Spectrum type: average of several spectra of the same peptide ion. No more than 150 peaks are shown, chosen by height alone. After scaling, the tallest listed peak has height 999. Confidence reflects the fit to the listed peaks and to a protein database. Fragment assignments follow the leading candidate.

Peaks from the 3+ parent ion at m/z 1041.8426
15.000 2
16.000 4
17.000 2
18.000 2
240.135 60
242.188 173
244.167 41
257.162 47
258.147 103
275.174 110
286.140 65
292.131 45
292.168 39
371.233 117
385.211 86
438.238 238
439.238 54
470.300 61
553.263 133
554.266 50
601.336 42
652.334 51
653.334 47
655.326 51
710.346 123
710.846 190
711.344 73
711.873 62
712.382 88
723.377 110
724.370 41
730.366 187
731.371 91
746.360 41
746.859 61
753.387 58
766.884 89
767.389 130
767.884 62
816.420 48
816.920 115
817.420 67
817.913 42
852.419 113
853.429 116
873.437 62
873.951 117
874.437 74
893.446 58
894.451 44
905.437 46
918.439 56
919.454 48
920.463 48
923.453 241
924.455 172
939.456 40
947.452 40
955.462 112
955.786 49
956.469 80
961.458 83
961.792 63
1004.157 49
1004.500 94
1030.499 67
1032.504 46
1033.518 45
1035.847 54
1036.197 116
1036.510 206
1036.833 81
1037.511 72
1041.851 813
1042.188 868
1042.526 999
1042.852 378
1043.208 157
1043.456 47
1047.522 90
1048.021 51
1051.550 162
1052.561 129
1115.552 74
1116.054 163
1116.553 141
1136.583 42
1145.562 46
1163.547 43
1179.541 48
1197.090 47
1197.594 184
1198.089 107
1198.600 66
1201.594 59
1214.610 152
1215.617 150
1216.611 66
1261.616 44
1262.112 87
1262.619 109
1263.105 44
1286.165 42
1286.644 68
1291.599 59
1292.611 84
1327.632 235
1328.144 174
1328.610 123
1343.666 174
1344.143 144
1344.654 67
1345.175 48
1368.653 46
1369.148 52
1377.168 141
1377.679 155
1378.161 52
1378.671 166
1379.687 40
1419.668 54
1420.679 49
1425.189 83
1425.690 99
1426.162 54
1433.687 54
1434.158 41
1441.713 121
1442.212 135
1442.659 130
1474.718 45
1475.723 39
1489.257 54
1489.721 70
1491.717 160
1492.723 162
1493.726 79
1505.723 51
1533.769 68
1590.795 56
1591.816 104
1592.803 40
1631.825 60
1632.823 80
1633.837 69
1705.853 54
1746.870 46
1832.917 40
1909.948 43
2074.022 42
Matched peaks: 1042.526 = parent^3 13C2 | 1042.188 = parent^3 13C | 1041.851 = parent^3 | 1042.852 = parent^3 13C3 | 923.453 = y8 | 438.238 = y3 | 1327.632 = y21^2 | 710.846 = b11^2 | 730.366 = b6 | 1197.594 = y19^2 | 1343.666 = b22^2 | 1328.144 = y21^2 13C | 242.188 = b2 | 924.455 = y8 13C | 1116.054 = y18^2 | 1492.723 = y12 13C | 1051.550 = y9 | 1491.717 = y12 | 1377.679 = y22^2 13C | 1214.610 = y10 | 1215.617 = y10 13C | 1116.553 = y18^2 13C | 1377.168 = y22^2 | 1442.212 = y23^2 13C | 553.263 = y4 | 767.389 = b12^2 | 1052.561 = y9 13C | 1441.713 = y23^2 | 371.233 = b3 | 873.951 = b14^2 | 1036.197 = parent-17^3 | 853.429 = y7 13C | 816.920 = b13^2 | 852.419 = y7 | 955.462 = b15^2 | 275.174 = y2 | 723.377 = y6 | 1262.619 = y20^2 13C | 1198.089 = y19^2 13C | 1591.816 = y13 13C | 258.147 = y2-17 | 1425.690 = b23^2 13C | 1004.500 = y24^3 13C | 731.371 = b6 13C | 1047.522 = y17^2 | 712.382 = b6-18 | 1262.112 = y20^2 | 1292.611 = b10 | 961.458 = y23^3 | 1425.189 = b23^2 | 1632.823 = b13 | 1493.726 = y12 13C2 | 711.344 = b11^2 13C | 1633.837 = b13 13C | 1533.769 = b12 | 1030.499 = b8 | 817.420 = b13^2 13C | 1216.611 = y10 13C2 | 1198.600 = y19^2 13C2 | 286.140 = internal AVD | 961.792 = y23^3 13C | 767.884 = b12^2 13C | 746.859 = y12^2 13C | 470.300 = b4 | 893.446 = b7 | 1590.795 = y13 | 918.439 = y22^3 | 439.238 = y3 13C | 1035.847 = parent-18^3 | 1489.257 = b24^2 | 1369.148 = y22-17^2 13C | 1378.161 = y22^2 13C2 | 652.334 = y5 | 1505.723 = y24^2 | 1048.021 = y17^2 13C | 554.266 = y4 13C | 1004.157 = y24^3 | 257.162 = y2-18 | 1368.653 = y22-17^2 | 905.437 = y8-18 | 1145.562 = b9 | 1746.870 = b14 | 292.131 = internal YQ | 1474.718 = y12-17 | 1263.105 = y20^2 13C2 | 894.451 = b7 13C | 1909.948 = b15 | 817.913 = b13^2 13C2 | 1286.165 = b21^2 | 601.336 = b5 | 1136.583 = b18^2 | 746.360 = y12^2 | 724.370 = y6 13C | 1592.803 = y13 13C2 | 292.168 = b5-18^2 | 1475.723 = y12-17 13C
Ranking:
1. LKEVMEYHN[Deamidated]FQLVNYYKAEAVDYQK | 0.95
Modifications: deamidation on N9
Backbone bonds with an ion: 24 of 24
Organism: Escherichia coli
Residues the ladder does not order: none

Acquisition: The sample material stems from Escherichia coli. Peptides were fragmented with HCD.